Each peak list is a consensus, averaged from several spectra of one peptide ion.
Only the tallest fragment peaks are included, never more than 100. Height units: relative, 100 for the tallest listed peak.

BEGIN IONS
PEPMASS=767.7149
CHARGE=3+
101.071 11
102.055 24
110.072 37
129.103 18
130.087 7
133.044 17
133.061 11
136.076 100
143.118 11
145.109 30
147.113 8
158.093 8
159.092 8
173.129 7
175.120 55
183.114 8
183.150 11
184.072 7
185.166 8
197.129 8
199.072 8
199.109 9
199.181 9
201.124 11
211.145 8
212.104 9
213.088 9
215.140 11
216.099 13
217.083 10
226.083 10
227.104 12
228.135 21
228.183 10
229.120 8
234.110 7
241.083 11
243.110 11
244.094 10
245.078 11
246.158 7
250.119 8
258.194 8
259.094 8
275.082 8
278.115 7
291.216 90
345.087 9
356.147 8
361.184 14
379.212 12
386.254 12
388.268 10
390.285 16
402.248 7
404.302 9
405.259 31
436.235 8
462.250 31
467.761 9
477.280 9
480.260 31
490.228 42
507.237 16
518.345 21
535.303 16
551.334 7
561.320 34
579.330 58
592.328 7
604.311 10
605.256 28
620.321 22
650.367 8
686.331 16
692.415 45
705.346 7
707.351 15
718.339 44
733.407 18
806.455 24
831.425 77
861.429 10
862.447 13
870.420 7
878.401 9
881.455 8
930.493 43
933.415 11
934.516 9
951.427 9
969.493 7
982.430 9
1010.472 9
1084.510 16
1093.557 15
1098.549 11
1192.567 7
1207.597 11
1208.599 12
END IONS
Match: (itraq4)-AYTVLNQC(cam)NYVILDEADR [very strong, 99%]
PTMs: an iTRAQ 4-plex tag on the N-terminus and carbamidomethylation on C8
Elemental formula: C97[13C]3H157N26[15N]O33S
Calculated mass: 2300.1229 Da
Bonds covered: 15 of 17
Residues whose order the peaks leave open: A1-Y2, A16-D17
Assigned peaks:
101.07: immonium Q
102.06: immonium E
133.04: immonium C(cam)
136.08: immonium Y
145.11: whole tag
158.09: y1-NH3
173.13: internal TV-CO
175.12: y1
183.11: internal TV-H2O
201.12: internal TV
217.08: internal DE-CO
228.14: internal LN
229.12: internal LD
243.11: internal NQ
245.08: internal DE
250.12: internal NY-CO
275.08: internal C(cam)N
278.12: internal NY
361.18: y3
379.21: b2
462.25: b3-H2O
477.28: internal YTVL
480.26: b3
490.23: y4
551.33: a4
561.32: b4-H2O
579.33: b4
605.26: y5
692.42: b5
718.34: y6
806.46: b6
831.43: y7
930.49: y8
934.52: b7
1093.56: y9
1207.60: y10
1208.60: b9

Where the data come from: Material from Plasmodium falciparum was analysed. Precursor fragmentation: HCD.